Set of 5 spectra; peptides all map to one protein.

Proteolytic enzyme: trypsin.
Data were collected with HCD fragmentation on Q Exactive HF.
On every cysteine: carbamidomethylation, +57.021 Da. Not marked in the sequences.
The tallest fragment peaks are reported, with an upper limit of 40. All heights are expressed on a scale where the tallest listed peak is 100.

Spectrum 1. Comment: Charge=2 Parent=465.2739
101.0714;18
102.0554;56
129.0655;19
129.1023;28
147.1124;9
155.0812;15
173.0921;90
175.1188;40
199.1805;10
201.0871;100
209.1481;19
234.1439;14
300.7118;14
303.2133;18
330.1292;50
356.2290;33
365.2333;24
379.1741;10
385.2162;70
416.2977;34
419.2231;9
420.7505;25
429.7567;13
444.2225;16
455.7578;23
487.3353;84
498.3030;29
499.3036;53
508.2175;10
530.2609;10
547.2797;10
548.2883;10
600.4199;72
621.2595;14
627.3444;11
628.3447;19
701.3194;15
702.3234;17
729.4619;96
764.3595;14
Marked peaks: {"imm. E": 102.0554, "a2": 173.0921, "y1": 175.1188, "b2": 201.0871, "y5 2+": 300.7118, "y2": 303.2133, "b3": 330.1292, "y6-H2O 2+": 356.2290, "y6 2+": 365.2333, "y3": 416.2977, "y7-H2O 2+": 420.7505, "y7 2+": 429.7567, "y4": 487.3353, "y5": 600.4199, "y6": 729.4619}
Potential peptides:
  AEELAIKR	99%
Probable co-eluting peptide: RIDIESEQNASK [z=3] - y1 147.1124, y2 234.1439, b3 385.2162, y4 419.2231, b4 498.3030, y5 547.2797, b5 627.3444

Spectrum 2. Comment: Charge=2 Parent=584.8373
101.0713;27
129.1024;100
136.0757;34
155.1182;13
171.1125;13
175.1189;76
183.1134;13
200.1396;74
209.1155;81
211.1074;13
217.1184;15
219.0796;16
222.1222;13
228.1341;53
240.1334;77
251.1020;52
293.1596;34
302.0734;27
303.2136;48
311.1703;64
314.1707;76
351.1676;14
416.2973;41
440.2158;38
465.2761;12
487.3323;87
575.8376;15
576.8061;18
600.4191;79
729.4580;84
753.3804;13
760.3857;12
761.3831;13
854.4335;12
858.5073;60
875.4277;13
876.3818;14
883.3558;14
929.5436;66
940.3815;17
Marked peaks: {"imm. Q": 101.0713, "y1": 175.1189, "internal KA": 200.1396, "b2-H2O": 222.1222, "b2": 240.1334, "b3-H2O": 293.1596, "y2": 303.2136, "b3": 311.1703, "internal ELA": 314.1707, "y3": 416.2973, "b4": 440.2158, "y8 2+": 465.2761, "y4": 487.3323, "precursor-H2O 2+": 575.8376, "y5": 600.4191, "y6": 729.4580, "b7": 753.3804, "y7": 858.5073, "y8": 929.5436}
Potential peptides:
  [-17.0265]-QKAEELAIKR	99%

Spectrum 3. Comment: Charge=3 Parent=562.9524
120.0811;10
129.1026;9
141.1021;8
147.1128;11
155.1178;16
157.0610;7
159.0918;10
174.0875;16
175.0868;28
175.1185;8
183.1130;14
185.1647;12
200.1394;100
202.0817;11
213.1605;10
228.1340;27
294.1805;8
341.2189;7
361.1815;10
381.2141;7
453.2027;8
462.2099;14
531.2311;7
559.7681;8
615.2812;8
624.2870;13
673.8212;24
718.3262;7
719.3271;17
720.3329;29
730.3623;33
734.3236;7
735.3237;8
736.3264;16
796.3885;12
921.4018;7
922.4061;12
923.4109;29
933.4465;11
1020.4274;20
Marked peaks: {"imm. F": 120.0811, "y1-H2O": 129.1026, "y1": 147.1128, "internal IV-CO": 185.1647, "a2": 200.1394, "internal IV": 213.1605, "b2": 228.1340, "y2": 294.1805, "b3": 341.2189, "y3": 381.2141, "y10 2+": 559.7681, "y11-H2O 2+": 615.2812, "y11 2+": 624.2870, "y12 2+": 673.8212, "y13 2+": 730.3623, "y7": 796.3885, "y8": 933.4465}
Potential peptides:
  NIIVENAHSEAQSFK	99%

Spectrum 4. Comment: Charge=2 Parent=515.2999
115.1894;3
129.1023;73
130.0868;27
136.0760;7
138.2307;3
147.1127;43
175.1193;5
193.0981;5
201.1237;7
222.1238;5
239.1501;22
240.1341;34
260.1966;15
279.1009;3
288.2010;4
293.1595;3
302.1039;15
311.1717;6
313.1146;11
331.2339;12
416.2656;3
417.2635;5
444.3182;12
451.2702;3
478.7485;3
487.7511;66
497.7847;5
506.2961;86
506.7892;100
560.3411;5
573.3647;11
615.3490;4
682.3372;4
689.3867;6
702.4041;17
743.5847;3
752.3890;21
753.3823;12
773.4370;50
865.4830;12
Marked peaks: {"y1-H2O": 129.1023, "y1-NH3": 130.0868, "y1": 147.1127, "b2-H2O": 239.1501, "b2-NH3": 240.1341, "y2": 260.1966, "b3-NH3": 311.1717, "y3": 331.2339, "y4": 444.3182, "y8 2+": 451.2702, "precursor-H2O 2+": 506.2961, "precursor-NH3 2+": 506.7892, "y5": 573.3647, "b6-NH3": 682.3372, "y6": 702.4041, "b7-H2O": 752.3890, "b7-NH3": 753.3823, "y7": 773.4370, "b8-H2O": 865.4830}
Potential peptides:
  QKAEELAIK	99%

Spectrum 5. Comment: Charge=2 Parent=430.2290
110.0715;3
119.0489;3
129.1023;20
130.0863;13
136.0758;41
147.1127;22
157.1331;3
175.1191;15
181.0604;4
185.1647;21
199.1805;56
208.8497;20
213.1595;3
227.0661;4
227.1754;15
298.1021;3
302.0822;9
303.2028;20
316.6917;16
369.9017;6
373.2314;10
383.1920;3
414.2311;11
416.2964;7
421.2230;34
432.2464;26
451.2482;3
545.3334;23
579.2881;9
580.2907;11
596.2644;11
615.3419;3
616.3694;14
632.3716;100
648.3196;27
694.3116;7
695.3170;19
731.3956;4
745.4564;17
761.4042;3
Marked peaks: {"y1-H2O": 129.1023, "y1-NH3": 130.0863, "y1": 147.1127, "b2-NH3": 227.0661, "b3-NH3": 298.1021, "y3": 303.2028, "y4-H2O": 414.2311, "precursor-H2O 2+": 421.2230, "y4": 432.2464, "y5": 545.3334, "b6-H2O": 596.2644, "y6": 616.3694, "y7": 731.3956}
Potential peptides:
  QDALEGVK	99%

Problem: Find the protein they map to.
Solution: ATP synthase subunit b (atpF, A0A3Q8C9U4, Liquorilactobacillus hordei).

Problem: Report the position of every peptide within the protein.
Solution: QKAEELAIK (64-72), QKAEELAIKR (64-73), AEELAIKR (66-73), NIIVENAHSEAQSFK (100-114), QDALEGVK (126-133).

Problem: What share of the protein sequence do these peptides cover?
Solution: Coverage 19% (33/175 residues).